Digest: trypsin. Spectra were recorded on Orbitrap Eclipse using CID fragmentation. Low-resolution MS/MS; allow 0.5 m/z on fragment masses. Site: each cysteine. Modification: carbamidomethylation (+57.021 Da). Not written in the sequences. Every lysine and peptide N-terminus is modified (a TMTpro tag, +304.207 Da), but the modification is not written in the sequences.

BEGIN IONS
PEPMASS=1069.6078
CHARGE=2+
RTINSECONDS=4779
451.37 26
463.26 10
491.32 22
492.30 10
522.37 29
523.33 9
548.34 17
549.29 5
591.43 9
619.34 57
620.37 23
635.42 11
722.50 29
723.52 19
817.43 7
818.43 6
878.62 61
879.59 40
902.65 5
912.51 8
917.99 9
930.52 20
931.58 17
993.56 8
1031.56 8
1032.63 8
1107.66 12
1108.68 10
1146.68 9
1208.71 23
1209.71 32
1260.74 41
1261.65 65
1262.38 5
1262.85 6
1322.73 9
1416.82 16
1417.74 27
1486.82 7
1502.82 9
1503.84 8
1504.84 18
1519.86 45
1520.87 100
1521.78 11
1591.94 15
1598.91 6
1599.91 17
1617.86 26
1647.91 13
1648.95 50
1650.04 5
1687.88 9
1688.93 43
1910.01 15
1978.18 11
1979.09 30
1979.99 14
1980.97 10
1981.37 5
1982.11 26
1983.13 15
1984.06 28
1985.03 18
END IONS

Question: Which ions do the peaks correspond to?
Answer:
| m/z | ion |
|---|---|
| 451.37 | y1 |
| 463.26 | a1 |
| 491.32 | b1 |
| 492.30 | b1+i |
| 522.37 | y2 |
| 523.33 | y2+i |
| 548.34 | b2 |
| 549.29 | b2+i |
| 591.43 | a3 |
| 619.34 | b3 |
| 620.37 | b3+i |
| 635.42 | y3 |
| 722.50 | y4 |
| 817.43 | b5 |
| 878.62 | y6 |
| 879.59 | y6+i |
| 902.65 | a6 |
| 912.51 | b6-H2O |
| 930.52 | b6 |
| 993.56 | y7 |
| 1031.56 | b7 |
| 1107.66 | y8 |
| 1108.68 | y8+i |
| 1208.71 | y9 |
| 1260.74 | b9 |
| 1416.82 | b11 |
| 1486.82 | b12-NH3 |
| 1502.82 | y12-NH3 |
| 1503.84 | b12 |
| 1519.86 | y12 |
| 1598.91 | b13-H2O |
| 1599.91 | b13-NH3 |
| 1647.91 | y14 |
| 1687.88 | b14 |

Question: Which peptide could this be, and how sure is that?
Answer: WGAPTITNDGVSIAK
Confidence: 0.99

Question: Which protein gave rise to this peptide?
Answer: Chaperonin GroEL (groL, A0ABY3WTB7), residues 43 to 57; number of other genes with the same peptide: 1.

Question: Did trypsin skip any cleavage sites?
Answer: Missed sites: 0.

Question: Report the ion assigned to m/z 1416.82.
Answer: m/z 1416.82 is labelled b11, which refers to the first 11 residues (WGAPTITNDGV), charge 1+.